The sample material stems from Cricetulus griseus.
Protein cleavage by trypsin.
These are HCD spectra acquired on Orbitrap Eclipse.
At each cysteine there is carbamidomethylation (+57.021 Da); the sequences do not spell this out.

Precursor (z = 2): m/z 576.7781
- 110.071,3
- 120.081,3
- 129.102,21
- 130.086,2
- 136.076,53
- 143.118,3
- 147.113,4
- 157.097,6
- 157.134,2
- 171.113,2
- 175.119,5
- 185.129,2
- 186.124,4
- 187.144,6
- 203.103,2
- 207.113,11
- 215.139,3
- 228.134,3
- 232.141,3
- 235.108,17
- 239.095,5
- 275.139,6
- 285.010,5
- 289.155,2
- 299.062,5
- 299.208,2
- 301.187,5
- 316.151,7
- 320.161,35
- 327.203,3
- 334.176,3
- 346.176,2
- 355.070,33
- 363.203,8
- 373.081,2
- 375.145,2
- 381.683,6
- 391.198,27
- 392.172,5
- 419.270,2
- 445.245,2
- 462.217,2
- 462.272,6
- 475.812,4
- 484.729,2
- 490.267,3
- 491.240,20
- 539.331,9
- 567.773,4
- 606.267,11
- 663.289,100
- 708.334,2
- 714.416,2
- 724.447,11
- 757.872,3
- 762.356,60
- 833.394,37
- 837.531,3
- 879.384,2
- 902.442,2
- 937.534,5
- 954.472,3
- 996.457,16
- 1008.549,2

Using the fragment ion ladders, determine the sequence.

The neutral mass is 1151.542 Da for the 2+ precursor at m/z 576.7781.

Here is the y series, read from the C-terminus and starting from water plus a proton (19.018):
y1 175.119: +156.101 = R
y2 232.141: +57.022 = G
y3 392.172: +160.031 = C(+57.02)
y4 491.240: +99.068 = V
y5 606.267: +115.027 = D
y6 663.289: +57.022 = G
y7 762.356: +99.067 = V
y8 833.394: +71.038 = A
y9 996.457: +163.063 = Y
From the final y ion to the full peptide (MH+): 156.09 = a gap that fits R, or G + V (order open)

The b ions, taken from the N-terminus, build up from a proton (1.007):
b? 157.097: +156.090 = a gap that fits R, or G + V (order open)
b? 320.161: +163.064 = Y
b? 391.198: +71.037 = A
b? 490.267: +99.069 = V

These singly charged ions give only part of the sequence: {156.090}YAVGDVCGR.

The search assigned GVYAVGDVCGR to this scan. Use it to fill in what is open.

GV weighs 156.090, for the gap of 156.090.
Total: 1151.539 Da calculated, 1151.542 Da from the precursor.

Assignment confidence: 99%
Peak identities: [(663.289, "y6"), (762.356, "y7"), (136.076, "Imm-Y"), (833.394, "y8"), (320.161, "b3"), (391.198, "b4"), (129.102, "a2"), (491.240, "y4"), (235.108, "YA internal"), (996.457, "y9"), (606.267, "y5"), (207.113, "YA-CO internal"), (363.203, "a4"), (157.097, "b2"), (462.272, "a5"), (381.683, "y7++"), (392.172, "y3"), (175.119, "y1"), (567.773, "parent-H2O++"), (490.267, "b5"), (334.176, "VYA internal"), (228.134, "AVG internal"), (143.118, "AV-CO internal"), (232.141, "y2"), (171.113, "AV internal"), (375.145, "y3-NH3")]